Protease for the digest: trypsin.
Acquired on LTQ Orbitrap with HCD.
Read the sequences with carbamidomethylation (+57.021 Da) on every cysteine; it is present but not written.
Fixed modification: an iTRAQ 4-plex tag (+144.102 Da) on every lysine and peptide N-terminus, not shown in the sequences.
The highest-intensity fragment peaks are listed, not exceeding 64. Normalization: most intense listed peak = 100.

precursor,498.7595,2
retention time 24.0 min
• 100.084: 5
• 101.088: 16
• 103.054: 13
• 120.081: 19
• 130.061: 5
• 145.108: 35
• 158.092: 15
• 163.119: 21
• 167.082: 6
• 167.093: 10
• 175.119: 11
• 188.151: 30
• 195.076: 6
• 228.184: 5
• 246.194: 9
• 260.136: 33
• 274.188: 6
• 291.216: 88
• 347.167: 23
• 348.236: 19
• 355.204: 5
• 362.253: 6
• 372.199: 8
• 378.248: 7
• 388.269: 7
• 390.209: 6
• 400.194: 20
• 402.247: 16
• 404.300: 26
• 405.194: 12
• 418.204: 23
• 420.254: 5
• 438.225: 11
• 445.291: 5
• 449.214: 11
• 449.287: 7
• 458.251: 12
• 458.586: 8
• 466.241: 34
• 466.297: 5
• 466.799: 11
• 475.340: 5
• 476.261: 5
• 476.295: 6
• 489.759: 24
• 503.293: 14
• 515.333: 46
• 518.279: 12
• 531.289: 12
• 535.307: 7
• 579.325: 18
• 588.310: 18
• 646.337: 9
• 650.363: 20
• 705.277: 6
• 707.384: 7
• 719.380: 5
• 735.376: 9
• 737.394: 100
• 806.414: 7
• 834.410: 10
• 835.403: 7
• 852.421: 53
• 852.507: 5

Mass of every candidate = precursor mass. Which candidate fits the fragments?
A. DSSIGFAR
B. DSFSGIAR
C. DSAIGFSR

C fits best.

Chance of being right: 0.90
Ion assignments:
  120.08 imm F
  145.11 cleaved tag
  158.09 y_1-17
  175.12 y_1
  260.14 b_1
  347.17 b_2
  390.21 a_3
  400.19 b_3-18
  418.20 b_3
  449.21 y_4-17
  466.24 y_4
  489.76 parent-18^2
  503.29 a_4
  531.29 b_4
  579.33 y_5
  588.31 b_5
  650.36 y_6
  707.38 a_6
  719.38 y_7-18
  735.38 b_6
  737.39 y_7